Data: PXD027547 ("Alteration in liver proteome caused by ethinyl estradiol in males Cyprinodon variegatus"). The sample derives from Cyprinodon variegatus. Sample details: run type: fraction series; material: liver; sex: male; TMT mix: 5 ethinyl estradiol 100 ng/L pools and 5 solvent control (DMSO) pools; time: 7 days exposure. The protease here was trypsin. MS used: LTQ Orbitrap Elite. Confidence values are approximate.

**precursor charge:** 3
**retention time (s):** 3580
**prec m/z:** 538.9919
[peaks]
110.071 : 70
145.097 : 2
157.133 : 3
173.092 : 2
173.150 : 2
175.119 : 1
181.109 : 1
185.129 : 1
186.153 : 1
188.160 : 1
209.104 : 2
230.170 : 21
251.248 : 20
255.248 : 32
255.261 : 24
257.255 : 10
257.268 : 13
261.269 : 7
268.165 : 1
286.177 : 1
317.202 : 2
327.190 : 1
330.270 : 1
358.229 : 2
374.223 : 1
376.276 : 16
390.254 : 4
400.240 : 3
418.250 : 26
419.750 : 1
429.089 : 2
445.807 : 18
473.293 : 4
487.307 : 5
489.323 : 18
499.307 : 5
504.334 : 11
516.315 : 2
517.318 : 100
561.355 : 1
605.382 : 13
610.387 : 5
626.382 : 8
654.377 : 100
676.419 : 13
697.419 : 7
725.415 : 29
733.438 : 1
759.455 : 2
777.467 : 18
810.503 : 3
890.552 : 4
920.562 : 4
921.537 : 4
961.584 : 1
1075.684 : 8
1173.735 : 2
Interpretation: (tmt)-STVHAITATQK(tmt) (prob. 0.99)
Formula: C65[13C]8H125N17[15N]2O21; Precursor error: +2.0 ppm; Explained intensity: 75%; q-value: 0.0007; Neutral mass: 1613.954 Da; Residues whose order the peaks leave open: none
Peaks accounted for: 110.071 imm(H), 145.097 int. TA-CO, 157.133 int. AI-CO, 173.092 int. TA, 181.109 int. HA-CO, 185.129 int. AI, 209.104 int. HA, 230.170 whole tag, 268.165 int. AIT-H2O, 286.177 int. AIT, 317.202 b1+, 376.276 y1+, 390.254 a2+, 400.240 b2-H2O+, 418.250 b2+, 419.750 b6++, 487.307 y2-NH3+, 489.323 a3+, 499.307 b3-H2O+, 504.334 y2+, 517.318 b3+, 605.382 y3+, 626.382 a4+, 654.377 b4+, 676.419 y4+, 697.419 a5+, 725.415 b5+, 759.455 y5-H2O+, 777.467 y5+, 890.552 y6+, 921.537 b7-H2O+, 961.584 y7+